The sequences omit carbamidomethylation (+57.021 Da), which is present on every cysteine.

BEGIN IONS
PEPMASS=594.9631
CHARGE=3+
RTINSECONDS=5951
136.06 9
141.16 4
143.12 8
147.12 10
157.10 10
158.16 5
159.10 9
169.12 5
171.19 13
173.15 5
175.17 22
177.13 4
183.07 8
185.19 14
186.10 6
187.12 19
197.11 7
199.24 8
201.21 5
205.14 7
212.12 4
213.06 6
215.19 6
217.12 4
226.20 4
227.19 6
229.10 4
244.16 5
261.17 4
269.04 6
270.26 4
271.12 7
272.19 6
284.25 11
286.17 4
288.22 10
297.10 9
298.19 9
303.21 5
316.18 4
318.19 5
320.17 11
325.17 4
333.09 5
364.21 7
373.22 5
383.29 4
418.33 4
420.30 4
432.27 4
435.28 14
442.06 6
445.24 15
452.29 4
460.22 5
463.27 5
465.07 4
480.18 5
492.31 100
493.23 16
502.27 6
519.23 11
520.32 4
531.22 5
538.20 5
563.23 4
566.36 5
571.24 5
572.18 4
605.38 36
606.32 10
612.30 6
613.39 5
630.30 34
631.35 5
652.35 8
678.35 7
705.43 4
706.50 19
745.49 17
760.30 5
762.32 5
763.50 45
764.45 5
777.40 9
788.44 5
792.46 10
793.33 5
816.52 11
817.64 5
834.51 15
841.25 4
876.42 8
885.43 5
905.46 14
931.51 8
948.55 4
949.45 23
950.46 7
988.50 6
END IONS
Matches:
  SPIM(ox)GQFGDAGTIGFLR (confidence 99%)
Elemental formula: C79H123N21O24S
Theoretical neutral mass: 1781.8771 Da
Precursor mass error: -5.4 ppm
Bonds covered: 14 of 16
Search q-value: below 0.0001
Protein's organism: Prymnesium parvum
Order taken from the database: S1-P2, G8-D9
Fragment matches:
157.10	a2 or y1-H2O
175.17	y1
185.19	b2
288.22	y2
298.19	b3
435.28	y3
445.24	b4
492.31	y4
493.23	y4+i
502.27	b5
605.38	y5
606.32	y5+i
612.30	b6-H2O
630.30	b6
631.35	b6+i
706.50	y6
745.49	y7-H2O
763.50	y7
764.45	y7+i
777.40	b7
834.51	y8
949.45	b9 or y9

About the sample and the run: Organism(s): Prymnesium parvum. The peptides come from proteins digested with trypsin. Which instrument and fragmentation? Orbitrap Fusion and HCD. Fragments were measured at unit resolution, so match them within 0.5 m/z.